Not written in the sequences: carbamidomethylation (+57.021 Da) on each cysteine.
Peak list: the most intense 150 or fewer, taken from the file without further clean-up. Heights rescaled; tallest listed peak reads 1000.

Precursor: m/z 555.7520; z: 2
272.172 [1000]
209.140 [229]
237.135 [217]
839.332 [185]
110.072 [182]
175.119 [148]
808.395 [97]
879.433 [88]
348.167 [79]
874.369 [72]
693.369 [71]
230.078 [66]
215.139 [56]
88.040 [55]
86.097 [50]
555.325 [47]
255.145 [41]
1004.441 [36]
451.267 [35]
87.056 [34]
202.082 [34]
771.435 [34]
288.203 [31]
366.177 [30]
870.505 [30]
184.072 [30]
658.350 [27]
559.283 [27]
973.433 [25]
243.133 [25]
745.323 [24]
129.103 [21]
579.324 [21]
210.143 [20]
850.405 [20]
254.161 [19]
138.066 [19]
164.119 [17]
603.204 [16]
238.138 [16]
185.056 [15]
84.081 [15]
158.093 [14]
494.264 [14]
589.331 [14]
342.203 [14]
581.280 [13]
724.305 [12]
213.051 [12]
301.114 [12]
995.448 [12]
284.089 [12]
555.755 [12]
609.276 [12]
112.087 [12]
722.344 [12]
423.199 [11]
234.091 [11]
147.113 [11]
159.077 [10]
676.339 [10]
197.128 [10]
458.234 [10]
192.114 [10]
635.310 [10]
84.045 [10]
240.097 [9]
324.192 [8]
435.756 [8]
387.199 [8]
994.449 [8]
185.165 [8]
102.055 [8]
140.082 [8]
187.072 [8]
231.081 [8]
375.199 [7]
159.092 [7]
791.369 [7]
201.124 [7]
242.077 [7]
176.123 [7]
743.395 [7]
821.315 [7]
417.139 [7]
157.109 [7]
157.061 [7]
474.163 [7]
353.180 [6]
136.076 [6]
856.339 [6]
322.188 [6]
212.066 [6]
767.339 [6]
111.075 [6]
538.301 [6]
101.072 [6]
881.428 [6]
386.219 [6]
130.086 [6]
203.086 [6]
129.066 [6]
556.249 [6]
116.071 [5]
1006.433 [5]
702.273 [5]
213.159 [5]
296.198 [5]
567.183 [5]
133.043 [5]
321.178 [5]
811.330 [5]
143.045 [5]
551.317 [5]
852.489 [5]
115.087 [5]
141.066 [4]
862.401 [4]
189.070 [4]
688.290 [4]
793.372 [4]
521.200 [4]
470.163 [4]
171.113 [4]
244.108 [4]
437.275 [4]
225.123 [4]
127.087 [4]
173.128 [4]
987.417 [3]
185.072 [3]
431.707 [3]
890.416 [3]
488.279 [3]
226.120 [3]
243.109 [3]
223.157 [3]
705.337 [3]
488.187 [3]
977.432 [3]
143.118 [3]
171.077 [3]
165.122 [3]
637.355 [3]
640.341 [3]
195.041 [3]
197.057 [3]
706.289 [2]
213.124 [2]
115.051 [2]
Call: HVEGWDDPR [near certain]
Modified residues: none
Elemental formula: C48H67N15O16
Monoisotopic mass: 1109.4890 Da
Bonds covered: 8 of 8
Observed mass: 1109.489 Da
Stretches of unproven order: none
What each peak is: 175.12 [y1], 272.17 [y2], 387.20 [y3], 745.32 [y6], 874.37 [y7], 973.43 [y8], 237.14 [b2], 366.18 [b3], 423.20 [b4], 609.28 [b5], 724.31 [b6], 839.33 [b7], 157.11 [y1-H2O], 158.09 [y1-NH3], 254.16 [y2-H2O], 255.15 [y2-NH3], 348.17 [b3-H2O], 706.29 [b6-H2O], 821.32 [b7-H2O], 209.14 [a2], 581.28 [a5], 555.76 [prec^2], 159.08 [internal EG-CO], 187.07 [internal EG], 244.11 [internal GW], 417.14 [internal WDD], 474.16 [internal GWDD], 84.05 [imm E-H2O], 88.04 [imm D], 102.06 [imm E], 110.07 [imm H], 112.09 [imm R-NH3], 159.09 [imm W], 111.08 [imm H iso1], 176.12 [y1 iso1], 210.14 [a2 iso1], 238.14 [b2 iso1]

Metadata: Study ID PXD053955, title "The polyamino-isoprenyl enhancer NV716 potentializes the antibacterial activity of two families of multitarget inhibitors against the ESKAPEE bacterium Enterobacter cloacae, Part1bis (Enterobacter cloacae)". Sampled organism(s): Enterobacter cloacae. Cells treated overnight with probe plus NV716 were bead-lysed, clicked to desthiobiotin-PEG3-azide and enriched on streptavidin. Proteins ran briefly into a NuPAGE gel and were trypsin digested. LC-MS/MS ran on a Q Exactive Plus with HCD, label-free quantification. The sample: strain: ATCC 23355; material: cell lysate; extract: streptavidin enrichment of click-labelled proteins. The sample was digested using trypsin. For these measurements the instrument was Q Exactive Plus. Where isotope peaks gave a fragment's charge, it was converted to its singly charged m/z.